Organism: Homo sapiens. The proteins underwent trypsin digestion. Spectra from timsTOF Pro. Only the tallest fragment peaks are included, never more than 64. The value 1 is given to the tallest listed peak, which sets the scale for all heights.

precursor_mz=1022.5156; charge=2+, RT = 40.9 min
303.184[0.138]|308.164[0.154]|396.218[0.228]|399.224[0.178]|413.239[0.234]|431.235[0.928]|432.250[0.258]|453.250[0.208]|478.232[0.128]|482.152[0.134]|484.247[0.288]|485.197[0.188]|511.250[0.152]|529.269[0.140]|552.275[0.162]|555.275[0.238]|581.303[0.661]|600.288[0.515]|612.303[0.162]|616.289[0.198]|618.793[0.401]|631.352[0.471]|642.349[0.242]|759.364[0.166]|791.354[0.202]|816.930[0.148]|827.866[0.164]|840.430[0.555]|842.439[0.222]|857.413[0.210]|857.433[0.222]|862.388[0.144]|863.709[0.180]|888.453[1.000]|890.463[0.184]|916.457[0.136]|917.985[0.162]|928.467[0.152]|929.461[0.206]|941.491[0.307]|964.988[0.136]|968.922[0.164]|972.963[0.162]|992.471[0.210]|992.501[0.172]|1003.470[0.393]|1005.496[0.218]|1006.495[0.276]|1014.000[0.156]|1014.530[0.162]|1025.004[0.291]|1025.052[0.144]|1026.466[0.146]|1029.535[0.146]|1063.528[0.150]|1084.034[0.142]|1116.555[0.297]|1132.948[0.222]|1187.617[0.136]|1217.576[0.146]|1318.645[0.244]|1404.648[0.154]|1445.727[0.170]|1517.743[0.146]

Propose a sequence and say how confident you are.
VLEEEKEAIN(+0.98)QETVQQR
Probability: 98%

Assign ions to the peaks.
431.235 [y_3]; 631.352 [y_5]; 888.453 [y_7]; 1003.470 [y_8]; 1116.555 [y_9]; 1187.617 [y_10]; 972.963 [y_16++]; 600.288 [b_5]; 857.433 [b_7]; 928.467 [b_8]; 1014.000 [parent-NH3++]

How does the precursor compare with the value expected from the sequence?
Calculated m/z: 1022.5133; error: +2.3 ppm.